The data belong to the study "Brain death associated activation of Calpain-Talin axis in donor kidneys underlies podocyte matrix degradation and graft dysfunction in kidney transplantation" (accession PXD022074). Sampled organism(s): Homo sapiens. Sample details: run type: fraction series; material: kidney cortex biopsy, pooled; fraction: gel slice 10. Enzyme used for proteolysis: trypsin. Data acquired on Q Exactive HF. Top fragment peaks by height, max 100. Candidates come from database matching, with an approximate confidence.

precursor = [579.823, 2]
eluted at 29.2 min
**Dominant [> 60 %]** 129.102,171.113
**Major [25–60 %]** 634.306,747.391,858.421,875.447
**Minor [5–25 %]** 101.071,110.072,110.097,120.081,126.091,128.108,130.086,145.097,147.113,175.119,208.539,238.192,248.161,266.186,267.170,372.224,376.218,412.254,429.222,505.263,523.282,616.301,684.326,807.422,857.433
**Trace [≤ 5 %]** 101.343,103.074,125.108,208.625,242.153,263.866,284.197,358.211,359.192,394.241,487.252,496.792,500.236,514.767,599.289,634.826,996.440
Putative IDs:
  LK[Acetyl]QIEEQTK: weak
  [Acetyl]-LKQIEEQTK: weak
Positional isomers that this scan does not fully resolve.
Protein match: Moesin (MSN, P26038)
Neutral mass: 1157.631 Da
Matched peaks for the leading candidate: imm. Q = 101.071 | imm. K(ac)-NH3 = 126.091 | y1-H2O = 129.102 | y1-NH3 = 130.086 | y1 = 147.113 | y2 = 248.161 | b2-H2O = 266.186 | b2-NH3 = 267.170 | b2 = 284.197 | y3-H2O = 358.211 | y3-NH3 = 359.192 | y3 = 376.218 | b3-H2O = 394.241 | b3 = 412.254 | y7-H2O^2 = 429.222 | y4-H2O = 487.252 | internal QIEE = 500.236 | y4 = 505.263 | y8-NH3^2 = 514.767 | y8^2 = 523.282 | y5-H2O = 616.301 | y5 = 634.306 | y6 = 747.391 | y7-H2O = 857.433 | y7-NH3 = 858.421 | y7 = 875.447